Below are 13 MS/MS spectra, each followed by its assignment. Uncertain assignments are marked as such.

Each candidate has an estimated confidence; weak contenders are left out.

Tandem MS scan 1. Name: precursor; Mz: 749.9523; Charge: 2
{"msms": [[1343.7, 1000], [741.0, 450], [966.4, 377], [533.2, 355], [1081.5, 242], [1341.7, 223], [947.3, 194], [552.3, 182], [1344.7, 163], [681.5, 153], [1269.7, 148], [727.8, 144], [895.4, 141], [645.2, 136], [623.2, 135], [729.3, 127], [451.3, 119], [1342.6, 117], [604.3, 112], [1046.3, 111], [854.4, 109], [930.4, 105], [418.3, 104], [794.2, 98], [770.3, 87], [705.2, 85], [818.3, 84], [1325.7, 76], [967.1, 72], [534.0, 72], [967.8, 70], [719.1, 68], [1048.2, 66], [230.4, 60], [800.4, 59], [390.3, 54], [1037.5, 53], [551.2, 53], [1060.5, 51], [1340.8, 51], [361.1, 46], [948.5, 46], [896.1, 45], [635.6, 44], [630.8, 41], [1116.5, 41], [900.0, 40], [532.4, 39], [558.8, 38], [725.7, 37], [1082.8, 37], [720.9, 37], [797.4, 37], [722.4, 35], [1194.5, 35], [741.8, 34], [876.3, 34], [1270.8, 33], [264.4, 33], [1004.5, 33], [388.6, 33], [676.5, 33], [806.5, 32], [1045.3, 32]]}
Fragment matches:
m/z 451.3: y1 +K(+304.21)
m/z 552.3: y2 +T
m/z 681.5: y3 +E
m/z 794.2: y4 +L
m/z 895.4: y5 +T
m/z 966.4: y6 +A
m/z 1081.5: y7 +N(+0.98)
m/z 418.3: b1 +(+304.21)-I
m/z 533.2: b2 +N(+0.98)
m/z 604.3: b3 +A
m/z 705.2: b4 +T
m/z 818.3: b5 +L
m/z 947.3: b6 +E
m/z 800.4: b5-18
m/z 930.4: b6-17
m/z 390.3: a1
m/z 741.0: precursor-18(2+)
Best candidate: (+304.21)-IN(+0.98)ATLETK(+304.21) (near certain)
Stretches of unproven order: none

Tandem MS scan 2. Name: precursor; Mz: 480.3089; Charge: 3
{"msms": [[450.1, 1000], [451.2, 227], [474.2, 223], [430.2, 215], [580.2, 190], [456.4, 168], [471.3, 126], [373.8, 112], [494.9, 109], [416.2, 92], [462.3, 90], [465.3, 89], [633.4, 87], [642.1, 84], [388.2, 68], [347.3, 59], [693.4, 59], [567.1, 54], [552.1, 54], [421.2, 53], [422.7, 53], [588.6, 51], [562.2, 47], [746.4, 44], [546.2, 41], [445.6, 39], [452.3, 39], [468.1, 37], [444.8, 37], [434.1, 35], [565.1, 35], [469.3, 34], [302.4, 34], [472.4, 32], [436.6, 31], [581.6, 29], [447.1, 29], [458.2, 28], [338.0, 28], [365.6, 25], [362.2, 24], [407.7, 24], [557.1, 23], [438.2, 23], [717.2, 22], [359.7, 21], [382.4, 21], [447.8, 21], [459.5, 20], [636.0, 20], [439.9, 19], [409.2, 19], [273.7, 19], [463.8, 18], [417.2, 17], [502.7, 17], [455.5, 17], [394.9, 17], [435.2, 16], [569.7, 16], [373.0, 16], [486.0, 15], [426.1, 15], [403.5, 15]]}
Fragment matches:
m/z 580.2: y2 +EK(+304.21)
m/z 693.4: y3 +L
m/z 633.4: b3 +(+304.21)-VQT
m/z 746.4: b4 +I
m/z 373.8: b4(2+)
m/z 430.2: b5(2+) +L
m/z 494.9: b6(2+) +E
m/z 474.2: precursor-18(3+)
Best candidate: (+304.21)-VQTILEK(+304.21) (long shot); or (+304.21)-LQTVLEK(+304.21) (long shot); or LK(+304.21)EALEK(+304.21) (long shot)
Another sequence also explains some of the peaks.

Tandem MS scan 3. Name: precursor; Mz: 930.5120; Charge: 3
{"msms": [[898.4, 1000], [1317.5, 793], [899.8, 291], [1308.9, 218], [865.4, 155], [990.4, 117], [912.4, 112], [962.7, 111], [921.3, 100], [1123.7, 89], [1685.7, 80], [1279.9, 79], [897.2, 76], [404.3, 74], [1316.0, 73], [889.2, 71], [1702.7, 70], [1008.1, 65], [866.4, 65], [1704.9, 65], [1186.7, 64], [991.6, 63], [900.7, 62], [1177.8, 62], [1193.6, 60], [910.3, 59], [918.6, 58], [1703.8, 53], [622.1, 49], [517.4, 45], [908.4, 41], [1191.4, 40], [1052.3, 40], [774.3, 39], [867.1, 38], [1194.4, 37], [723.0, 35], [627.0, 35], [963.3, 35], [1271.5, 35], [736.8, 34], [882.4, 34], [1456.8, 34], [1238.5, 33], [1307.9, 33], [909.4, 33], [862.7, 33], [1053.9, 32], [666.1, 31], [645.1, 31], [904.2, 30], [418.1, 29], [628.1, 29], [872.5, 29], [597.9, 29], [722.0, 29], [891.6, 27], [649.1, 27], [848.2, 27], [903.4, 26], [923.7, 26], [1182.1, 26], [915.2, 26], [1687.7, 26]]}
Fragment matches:
m/z 865.4: y8
m/z 723.0: y10(2+) +FK(+304.21)
m/z 899.8: y13(2+) +PQE
m/z 1008.1: y15(2+) +SE
m/z 990.4: b6
m/z 962.7: b11(2+)
m/z 1182.1: b16(2+)
m/z 1307.9: b18(2+) +HN
m/z 866.4: y8+i
m/z 991.6: b6+i
Best candidate: (+304.21)-INLESEPQEFK(+304.21)PIGTAHNR selected as M+1 (near certain)
Stretches of unproven order: I1-E4, S5-E6, P7-E9, F10-K11, P12-A16, H17-N18

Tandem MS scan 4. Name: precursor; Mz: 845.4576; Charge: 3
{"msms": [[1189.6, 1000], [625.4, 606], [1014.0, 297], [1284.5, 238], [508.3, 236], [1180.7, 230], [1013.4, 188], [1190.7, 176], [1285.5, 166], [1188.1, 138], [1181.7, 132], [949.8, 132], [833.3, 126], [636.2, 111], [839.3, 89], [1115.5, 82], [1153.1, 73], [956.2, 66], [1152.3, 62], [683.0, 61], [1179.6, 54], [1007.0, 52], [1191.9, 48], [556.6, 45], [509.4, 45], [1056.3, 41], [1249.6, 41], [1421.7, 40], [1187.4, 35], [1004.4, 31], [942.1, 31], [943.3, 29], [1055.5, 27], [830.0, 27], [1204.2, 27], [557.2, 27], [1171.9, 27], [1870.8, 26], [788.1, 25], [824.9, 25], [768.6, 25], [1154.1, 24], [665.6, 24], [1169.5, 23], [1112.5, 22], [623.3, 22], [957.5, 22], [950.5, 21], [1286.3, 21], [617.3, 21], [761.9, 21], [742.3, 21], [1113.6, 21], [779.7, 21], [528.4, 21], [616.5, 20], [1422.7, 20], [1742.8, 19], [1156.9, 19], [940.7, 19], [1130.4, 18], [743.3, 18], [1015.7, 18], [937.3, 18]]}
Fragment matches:
m/z 508.3: y2 +GK(+304.21)
m/z 623.3: y3 +D
m/z 1055.5: y4 +K(+304.21)
m/z 528.4: y4(2+)
m/z 1112.5: y5 +G
m/z 1249.6: y6 +H
m/z 625.4: y6(2+)
m/z 683.0: y7(2+) +D
m/z 949.8: y11(2+)
m/z 1007.0: y12(2+) +D
m/z 636.2: b3 +(+304.21)-SED
m/z 1056.3: b6 +C(+57.02)FI
m/z 1169.5: b7 +L
m/z 1284.5: b8 +D
m/z 1421.7: b9 +H
m/z 956.2: b11(2+) +GK(+304.21)
m/z 1013.4: b12(2+) +D
m/z 1004.4: b12-18(2+)
m/z 839.3: precursor-18(3+)
m/z 509.4: y2+i
m/z 1285.5: b8+i
m/z 1422.7: b9+i
Best candidate: (+304.21)-SEDC(+57.02)FILDHGK(+304.21)DGK(+304.21) selected as M+1 (near certain)
Stretches of unproven order: S1-E2, C4-I6, G13-K14

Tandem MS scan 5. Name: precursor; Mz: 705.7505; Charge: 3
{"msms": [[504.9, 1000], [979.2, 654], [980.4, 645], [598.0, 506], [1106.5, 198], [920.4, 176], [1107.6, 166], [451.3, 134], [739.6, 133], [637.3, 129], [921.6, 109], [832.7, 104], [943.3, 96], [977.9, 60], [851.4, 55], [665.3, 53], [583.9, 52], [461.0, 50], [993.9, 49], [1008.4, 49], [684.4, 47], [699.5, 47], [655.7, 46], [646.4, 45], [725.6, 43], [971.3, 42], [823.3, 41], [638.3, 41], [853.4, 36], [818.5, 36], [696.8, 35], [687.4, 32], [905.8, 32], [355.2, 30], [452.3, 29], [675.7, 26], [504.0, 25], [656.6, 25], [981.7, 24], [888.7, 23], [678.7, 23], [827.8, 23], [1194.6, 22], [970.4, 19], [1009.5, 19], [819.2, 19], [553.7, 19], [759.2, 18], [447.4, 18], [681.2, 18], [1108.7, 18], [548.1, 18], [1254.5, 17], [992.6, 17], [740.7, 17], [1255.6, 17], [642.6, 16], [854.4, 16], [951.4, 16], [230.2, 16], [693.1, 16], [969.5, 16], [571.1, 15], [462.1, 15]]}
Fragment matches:
m/z 451.3: y1 +K(+304.21)
m/z 637.3: y2 +W
m/z 823.3: y3 +W
m/z 920.4: y4 +P
m/z 1106.5: y5 +W
m/z 1008.4: b4
m/z 504.9: b4(2+)
m/z 1194.6: b5 +W
m/z 598.0: b5(2+)
m/z 646.4: b6(2+) +P
m/z 739.6: b7(2+) +W
m/z 832.7: b8(2+) +W
m/z 818.5: y7-18(2+)
m/z 452.3: y1+i
m/z 638.3: y2+i
m/z 921.6: y4+i
m/z 1009.5: b4+i
m/z 1107.6: y5+i
Best candidate: (+304.21)-GVK(+304.21)DWPWWK(+304.21) selected as M+1 (near certain)
Stretches of unproven order: G1-D4

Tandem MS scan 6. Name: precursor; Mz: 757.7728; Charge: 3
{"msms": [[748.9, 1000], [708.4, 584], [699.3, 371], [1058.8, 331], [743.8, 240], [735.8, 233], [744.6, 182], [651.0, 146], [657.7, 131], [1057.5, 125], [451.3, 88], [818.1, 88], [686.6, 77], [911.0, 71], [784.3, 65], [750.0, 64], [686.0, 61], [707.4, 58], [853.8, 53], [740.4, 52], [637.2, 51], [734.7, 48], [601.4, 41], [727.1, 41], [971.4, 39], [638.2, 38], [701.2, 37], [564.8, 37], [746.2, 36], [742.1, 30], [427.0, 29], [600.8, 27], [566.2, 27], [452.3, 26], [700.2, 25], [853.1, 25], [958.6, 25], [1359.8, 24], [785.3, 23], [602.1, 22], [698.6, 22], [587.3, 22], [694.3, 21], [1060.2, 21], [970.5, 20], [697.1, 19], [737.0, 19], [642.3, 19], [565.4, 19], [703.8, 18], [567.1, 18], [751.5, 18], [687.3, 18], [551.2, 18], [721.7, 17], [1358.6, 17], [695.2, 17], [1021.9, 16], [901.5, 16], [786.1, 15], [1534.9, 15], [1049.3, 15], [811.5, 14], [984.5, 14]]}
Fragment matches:
m/z 451.3: y1 +K(+304.21)
m/z 566.2: y2 +D
m/z 637.2: y3 +A
m/z 784.3: y4 +F
m/z 970.5: y6 +AD
m/z 657.7: y9(2+) +PFV
m/z 686.0: y10(2+) +G
m/z 601.4: b5(2+)
m/z 651.0: b6(2+) +V
m/z 686.6: b7(2+) +A
m/z 743.8: b8(2+) +D
m/z 853.1: b10(2+) +FA
m/z 734.7: b8-18(2+)
m/z 735.8: b8-17(2+)
m/z 452.3: y1+i
m/z 785.3: y4+i
Best candidate: (+304.21)-K(+304.21)YGPFVADFADK(+304.21) selected as M+1 (near certain)
Stretches of unproven order: K1-Y2, P4-F5

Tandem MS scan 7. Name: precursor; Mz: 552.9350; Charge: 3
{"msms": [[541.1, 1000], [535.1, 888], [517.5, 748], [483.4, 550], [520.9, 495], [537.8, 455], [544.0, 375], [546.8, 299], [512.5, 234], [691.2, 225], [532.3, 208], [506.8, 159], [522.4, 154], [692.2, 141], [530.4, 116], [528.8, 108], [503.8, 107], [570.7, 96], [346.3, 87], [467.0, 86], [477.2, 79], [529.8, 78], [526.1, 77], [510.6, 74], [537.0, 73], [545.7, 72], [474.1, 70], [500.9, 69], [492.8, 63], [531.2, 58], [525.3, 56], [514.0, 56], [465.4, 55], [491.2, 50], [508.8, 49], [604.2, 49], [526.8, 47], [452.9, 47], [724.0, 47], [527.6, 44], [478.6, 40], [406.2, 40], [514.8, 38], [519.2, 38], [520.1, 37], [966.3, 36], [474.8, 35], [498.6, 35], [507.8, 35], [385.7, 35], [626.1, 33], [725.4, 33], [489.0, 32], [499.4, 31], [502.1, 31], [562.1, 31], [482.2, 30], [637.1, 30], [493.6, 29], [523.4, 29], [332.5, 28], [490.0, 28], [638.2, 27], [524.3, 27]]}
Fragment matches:
m/z 637.1: y7
m/z 483.4: y11(2+)
m/z 526.8: y12(2+) +S
m/z 604.2: b5
m/z 691.2: b6 +S
m/z 346.3: b6(2+)
m/z 467.0: b9(2+) +PGS
m/z 532.3: y6-18
Best candidate: (+304.21)-GGAGGSPGSSSGSGSSR selected as M+1 (long shot)

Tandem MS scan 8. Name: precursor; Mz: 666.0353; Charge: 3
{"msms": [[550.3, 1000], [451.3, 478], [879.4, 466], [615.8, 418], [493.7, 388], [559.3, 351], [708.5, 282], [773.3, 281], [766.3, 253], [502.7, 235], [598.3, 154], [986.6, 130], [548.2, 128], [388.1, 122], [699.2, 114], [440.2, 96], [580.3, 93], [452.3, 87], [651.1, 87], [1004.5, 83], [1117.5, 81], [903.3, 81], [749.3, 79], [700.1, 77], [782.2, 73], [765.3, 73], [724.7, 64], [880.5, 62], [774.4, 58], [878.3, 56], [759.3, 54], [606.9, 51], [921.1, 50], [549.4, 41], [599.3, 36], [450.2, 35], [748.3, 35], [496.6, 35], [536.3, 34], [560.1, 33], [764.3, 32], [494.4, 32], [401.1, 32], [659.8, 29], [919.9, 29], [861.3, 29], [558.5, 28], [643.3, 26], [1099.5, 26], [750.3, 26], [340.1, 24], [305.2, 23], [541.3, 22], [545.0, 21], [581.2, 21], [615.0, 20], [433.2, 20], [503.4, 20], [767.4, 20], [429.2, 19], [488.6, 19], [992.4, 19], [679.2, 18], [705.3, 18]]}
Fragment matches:
m/z 451.3: y1 +K(+304.21)
m/z 598.3: y2 +F
m/z 766.3: y4 +N(-17.03)A
m/z 879.4: y5 +L
m/z 440.2: y5(2+)
m/z 992.4: y6 +I
m/z 548.2: b3 +(+304.21)-GAD
m/z 903.3: b6 +PEE
m/z 1004.5: b7 +T
m/z 502.7: b7(2+)
m/z 1117.5: b8 +I
m/z 559.3: b8(2+)
m/z 615.8: b9(2+) +L
m/z 580.3: y2-18
m/z 493.7: b7-18(2+)
m/z 1099.5: b8-18
m/z 550.3: b8-18(2+)
m/z 764.3: b12-18(2+)
m/z 773.3: b12(2+) or y11-18(2+)
m/z 581.2: y2-18+i
m/z 599.3: y2+i
m/z 767.4: y4+i
m/z 880.5: y5+i
Best candidate: (+304.21)-GADPEETILN(-17.03)AFK(+304.21) (likely)

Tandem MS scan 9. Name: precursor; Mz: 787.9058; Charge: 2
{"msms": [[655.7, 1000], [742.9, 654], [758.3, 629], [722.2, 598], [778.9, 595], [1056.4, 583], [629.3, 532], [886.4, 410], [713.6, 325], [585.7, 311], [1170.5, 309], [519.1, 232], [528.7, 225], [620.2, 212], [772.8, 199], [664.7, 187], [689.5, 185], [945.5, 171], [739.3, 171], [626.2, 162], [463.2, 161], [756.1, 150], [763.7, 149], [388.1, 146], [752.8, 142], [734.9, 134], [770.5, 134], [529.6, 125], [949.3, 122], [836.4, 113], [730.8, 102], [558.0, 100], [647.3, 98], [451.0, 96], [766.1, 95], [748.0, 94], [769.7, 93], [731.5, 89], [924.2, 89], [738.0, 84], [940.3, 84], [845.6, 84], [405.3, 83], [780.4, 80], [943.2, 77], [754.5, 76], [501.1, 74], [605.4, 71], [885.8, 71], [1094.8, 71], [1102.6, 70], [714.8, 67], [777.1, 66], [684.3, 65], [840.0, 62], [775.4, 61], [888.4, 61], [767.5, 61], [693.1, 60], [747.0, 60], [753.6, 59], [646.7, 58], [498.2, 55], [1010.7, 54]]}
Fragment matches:
m/z 405.3: y4
m/z 519.1: y5 +N
m/z 836.4: y8 +M(+15.99)GL
m/z 949.3: y9 +L
m/z 463.2: b2 +(+304.21)-SA
m/z 626.2: b3 +Y
m/z 739.3: b4 +L
m/z 886.4: b5 +M(+15.99)
m/z 943.2: b6 +G
m/z 1056.4: b7 +L
m/z 1170.5: b8 +N
m/z 501.1: y5-18
m/z 778.9: precursor-18(2+)
Best candidate: (+304.21)-SAYLM(+15.99)GLNSADL (near certain)
Stretches of unproven order: S1-A2, S9-L12

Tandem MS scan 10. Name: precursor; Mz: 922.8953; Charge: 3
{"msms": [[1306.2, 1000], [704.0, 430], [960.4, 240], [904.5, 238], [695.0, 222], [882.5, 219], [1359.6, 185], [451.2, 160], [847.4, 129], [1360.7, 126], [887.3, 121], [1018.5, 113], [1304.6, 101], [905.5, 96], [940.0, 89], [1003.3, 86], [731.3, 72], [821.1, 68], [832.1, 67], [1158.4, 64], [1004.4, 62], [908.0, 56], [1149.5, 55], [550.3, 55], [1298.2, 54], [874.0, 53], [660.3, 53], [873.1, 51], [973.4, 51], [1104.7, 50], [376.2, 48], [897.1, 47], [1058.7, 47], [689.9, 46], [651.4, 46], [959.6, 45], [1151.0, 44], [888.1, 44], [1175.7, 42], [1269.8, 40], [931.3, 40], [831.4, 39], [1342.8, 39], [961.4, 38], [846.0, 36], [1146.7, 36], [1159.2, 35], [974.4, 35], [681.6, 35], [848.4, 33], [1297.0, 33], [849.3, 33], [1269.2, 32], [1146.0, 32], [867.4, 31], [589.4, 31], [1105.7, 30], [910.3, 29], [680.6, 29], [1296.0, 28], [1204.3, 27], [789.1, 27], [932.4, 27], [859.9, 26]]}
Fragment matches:
m/z 451.2: y1 +K(+304.21)
m/z 550.3: y2 +V
m/z 651.4: y3 +T
m/z 847.4: y5 +PV
m/z 904.5: y6 +G
m/z 1003.3: y7 +V
m/z 1104.7: y8 +T
m/z 1175.7: y9 +A
m/z 1359.6: y11 +PS
m/z 940.0: y13(2+) +SK(+304.21)
m/z 1018.5: y15(2+) +GV
m/z 1146.0: y18(2+) +NAA
m/z 376.2: b1 +(+304.21)-A
m/z 660.3: b4 +VNA
m/z 731.3: b5 +A
m/z 704.0: b9(2+)
m/z 831.4: b12(2+) +PSA
m/z 882.5: b13(2+) +T
m/z 960.4: b15(2+) +VG
m/z 695.0: b9-18(2+)
m/z 848.4: y5+i
m/z 905.5: y6+i
m/z 1004.4: y7+i
m/z 1105.7: y8+i
m/z 1360.7: y11+i
Best candidate: (+304.21)-AVNAAGVSK(+304.21)PSATVGPVTVK(+304.21) selected as M+1 (near certain)
Stretches of unproven order: N3-A4, G6-V7, S8-K9, P10-S11, P16-V17

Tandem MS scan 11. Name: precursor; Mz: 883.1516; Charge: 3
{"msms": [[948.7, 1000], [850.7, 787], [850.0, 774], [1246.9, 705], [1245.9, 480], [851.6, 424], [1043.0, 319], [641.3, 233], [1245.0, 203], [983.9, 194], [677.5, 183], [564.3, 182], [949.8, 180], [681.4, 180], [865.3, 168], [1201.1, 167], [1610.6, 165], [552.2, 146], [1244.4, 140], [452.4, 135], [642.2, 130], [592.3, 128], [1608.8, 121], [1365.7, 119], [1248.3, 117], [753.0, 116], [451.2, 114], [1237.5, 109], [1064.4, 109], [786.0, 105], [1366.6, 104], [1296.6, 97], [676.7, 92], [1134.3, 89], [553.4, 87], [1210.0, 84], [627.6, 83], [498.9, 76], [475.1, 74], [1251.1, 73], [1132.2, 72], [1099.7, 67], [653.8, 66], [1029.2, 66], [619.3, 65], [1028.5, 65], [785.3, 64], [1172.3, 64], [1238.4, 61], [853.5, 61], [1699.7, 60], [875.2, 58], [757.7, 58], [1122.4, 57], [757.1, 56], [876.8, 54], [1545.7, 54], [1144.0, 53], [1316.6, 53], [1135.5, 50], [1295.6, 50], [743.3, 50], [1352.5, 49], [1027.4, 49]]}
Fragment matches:
m/z 451.2: y1 +K(+304.21)
m/z 552.2: y2 +T
m/z 681.4: y3 +E
m/z 948.7: y6 +PVA
m/z 1365.7: y10
m/z 1099.7: y14(2+)
m/z 564.3: b3 +(+304.21)-GSD
m/z 498.9: b4(2+) +K(+304.21)
m/z 592.3: b5(2+) +W
m/z 641.3: b6(2+) +V
m/z 676.7: b7(2+) +A
m/z 757.1: b8(2+) +C(+57.02)
m/z 785.3: b9(2+) +G
m/z 850.0: b10(2+) +E
m/z 983.9: b13(2+) +PVA
m/z 876.8: precursor-18(3+)
m/z 949.8: y6+i
m/z 1366.6: y10+i
Best candidate: (+304.21)-GSDK(+304.21)WVAC(+57.02)GEPVAETK(+304.21) selected as M+1 (near certain)
Stretches of unproven order: G1-S2, P11-A13

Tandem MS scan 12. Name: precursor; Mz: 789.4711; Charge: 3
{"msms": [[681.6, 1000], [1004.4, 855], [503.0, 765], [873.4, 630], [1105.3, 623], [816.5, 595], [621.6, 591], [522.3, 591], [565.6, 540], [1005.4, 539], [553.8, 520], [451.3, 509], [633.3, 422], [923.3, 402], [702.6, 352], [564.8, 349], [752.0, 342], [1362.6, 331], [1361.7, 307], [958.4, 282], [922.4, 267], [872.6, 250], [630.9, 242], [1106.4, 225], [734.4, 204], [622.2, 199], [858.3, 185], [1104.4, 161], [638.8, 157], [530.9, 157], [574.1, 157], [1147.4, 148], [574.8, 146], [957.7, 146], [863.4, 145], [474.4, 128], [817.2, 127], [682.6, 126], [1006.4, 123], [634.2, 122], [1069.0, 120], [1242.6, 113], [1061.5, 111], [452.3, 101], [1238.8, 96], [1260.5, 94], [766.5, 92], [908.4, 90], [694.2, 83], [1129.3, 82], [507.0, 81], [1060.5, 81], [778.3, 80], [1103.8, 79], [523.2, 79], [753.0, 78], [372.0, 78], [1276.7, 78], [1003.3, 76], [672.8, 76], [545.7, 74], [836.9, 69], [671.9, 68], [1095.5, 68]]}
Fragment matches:
m/z 451.3: y1 +K(+304.21)
m/z 522.3: y2 +A
m/z 621.6: y3 +V
m/z 734.4: y4 +L
m/z 863.4: y5 +E
m/z 545.7: y7(2+) +QV
m/z 564.8: b4(2+)
m/z 702.6: b6(2+) +FQ
m/z 752.0: b7(2+) +V
m/z 816.5: b8(2+) +E
m/z 873.4: b9(2+) +L
m/z 922.4: b10(2+) +V
m/z 958.4: b11(2+) +A
m/z 452.3: y1+i
m/z 523.2: y2+i
Best candidate: (+304.21)-K(+304.21)FEDFQVELVAK(+304.21) selected as M+1 (near certain)
Stretches of unproven order: K1-D4

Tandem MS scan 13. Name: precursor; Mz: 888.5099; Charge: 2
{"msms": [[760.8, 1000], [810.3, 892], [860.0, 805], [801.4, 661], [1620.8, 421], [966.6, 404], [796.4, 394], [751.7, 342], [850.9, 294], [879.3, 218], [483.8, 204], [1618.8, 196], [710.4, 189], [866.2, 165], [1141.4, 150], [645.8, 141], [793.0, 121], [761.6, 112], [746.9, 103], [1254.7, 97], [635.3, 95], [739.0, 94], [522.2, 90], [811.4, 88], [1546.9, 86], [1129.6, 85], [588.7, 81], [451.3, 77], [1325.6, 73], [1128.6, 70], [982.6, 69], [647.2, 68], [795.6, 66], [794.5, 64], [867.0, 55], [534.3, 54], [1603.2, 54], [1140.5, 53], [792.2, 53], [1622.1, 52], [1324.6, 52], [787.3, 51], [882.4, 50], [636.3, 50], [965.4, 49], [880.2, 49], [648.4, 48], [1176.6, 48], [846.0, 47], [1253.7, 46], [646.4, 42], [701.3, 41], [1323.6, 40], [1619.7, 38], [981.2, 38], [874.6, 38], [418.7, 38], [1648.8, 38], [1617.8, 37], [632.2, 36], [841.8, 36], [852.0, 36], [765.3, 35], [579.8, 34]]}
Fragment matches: none made
Best candidate: unidentified

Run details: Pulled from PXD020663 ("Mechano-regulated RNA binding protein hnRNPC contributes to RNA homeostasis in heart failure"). Taxonomy: Homo sapiens. The study asks how extracellular matrix remodelling in heart failure changes the RNA-binding protein hnRNPC, its localisation to the sarcomeric Z-disk, and alternative splicing. The proteomics part uses hnRNPC immunoprecipitation and TMT-labelled quantitative proteomics. Protease for the digest: trypsin. The measurements used Orbitrap Fusion Lumos as the mass spectrometer and CID for fragmentation. Fragments were measured at unit resolution, so match them within 0.5 m/z.